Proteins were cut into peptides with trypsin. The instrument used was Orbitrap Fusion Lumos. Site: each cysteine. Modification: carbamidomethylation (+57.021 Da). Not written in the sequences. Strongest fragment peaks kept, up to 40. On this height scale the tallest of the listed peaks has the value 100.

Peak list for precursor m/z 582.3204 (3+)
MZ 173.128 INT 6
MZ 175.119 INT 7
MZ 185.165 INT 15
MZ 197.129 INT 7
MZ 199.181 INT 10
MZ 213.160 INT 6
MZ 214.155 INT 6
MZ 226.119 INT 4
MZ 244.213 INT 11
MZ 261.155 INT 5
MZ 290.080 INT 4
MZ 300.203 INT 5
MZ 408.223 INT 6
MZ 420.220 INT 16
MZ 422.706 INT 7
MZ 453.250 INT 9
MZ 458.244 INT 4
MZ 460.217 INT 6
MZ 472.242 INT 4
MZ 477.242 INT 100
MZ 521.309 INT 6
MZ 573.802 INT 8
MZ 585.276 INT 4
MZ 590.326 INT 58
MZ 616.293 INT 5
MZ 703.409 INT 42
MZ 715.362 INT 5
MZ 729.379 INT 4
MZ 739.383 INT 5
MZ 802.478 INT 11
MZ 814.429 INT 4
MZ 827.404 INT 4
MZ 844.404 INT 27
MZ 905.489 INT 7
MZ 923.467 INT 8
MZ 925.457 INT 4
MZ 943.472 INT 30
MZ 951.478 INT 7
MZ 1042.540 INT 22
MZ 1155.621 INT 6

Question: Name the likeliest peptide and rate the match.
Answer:
- LDKGSIDDVVLIGGSTR - almost certain, 99%

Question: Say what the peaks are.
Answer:
y5: 477.242
y6: 590.326
y7: 703.409
b9: 943.472
b8: 844.404
b10: 1042.540
y4: 420.220
int(VL-CO): 185.165
y8: 802.478
y1: 175.119
b8^2: 422.706
b11: 1155.621
int(VL): 213.160
y5-NH3: 460.217
b9-H2O: 925.457
b9^2: 472.242
b7: 729.379

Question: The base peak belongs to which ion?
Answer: The peak at m/z 477.242 is assigned to y5, which represents the last 5 residues (GGSTR), charge 1+.

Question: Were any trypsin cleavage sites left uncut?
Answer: Missed after K3; count 1.